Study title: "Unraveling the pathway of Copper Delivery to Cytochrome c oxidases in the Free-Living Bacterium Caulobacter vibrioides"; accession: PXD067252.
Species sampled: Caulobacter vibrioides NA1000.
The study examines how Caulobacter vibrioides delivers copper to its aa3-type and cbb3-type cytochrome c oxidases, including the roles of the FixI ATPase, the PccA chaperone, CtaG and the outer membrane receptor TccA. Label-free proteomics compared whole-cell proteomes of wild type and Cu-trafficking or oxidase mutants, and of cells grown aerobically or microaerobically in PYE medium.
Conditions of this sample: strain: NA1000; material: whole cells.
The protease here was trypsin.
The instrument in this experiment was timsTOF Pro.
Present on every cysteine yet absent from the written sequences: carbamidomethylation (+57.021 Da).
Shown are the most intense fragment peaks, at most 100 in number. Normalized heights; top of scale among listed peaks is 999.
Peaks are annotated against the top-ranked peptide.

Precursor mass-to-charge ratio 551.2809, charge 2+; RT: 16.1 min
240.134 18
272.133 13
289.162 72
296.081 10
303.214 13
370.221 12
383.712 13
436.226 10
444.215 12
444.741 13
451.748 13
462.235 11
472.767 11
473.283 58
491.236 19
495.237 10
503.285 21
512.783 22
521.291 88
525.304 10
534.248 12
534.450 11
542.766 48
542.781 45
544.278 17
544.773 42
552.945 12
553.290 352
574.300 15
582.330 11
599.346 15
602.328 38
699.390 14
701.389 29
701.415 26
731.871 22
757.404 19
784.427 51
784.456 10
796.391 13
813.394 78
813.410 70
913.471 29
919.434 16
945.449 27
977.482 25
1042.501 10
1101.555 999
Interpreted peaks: y2 +NR 289.162, y9 945.449, b4 370.221, b8 813.394, y2-17 272.133, p-17^2+ 542.766, p 1101.555
Match: RAAAAWADNR (0.90)
PTMs: none; Molecular formula: C46H72N18O14; Explained intensity: 50%; Cleavages seen: 3 of 9; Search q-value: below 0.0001; Protein match: 3-ketoacyl-CoA thiolase (CCNA_00075, A0A0H3C565); Location: 176-185; Species: Caulobacter vibrioides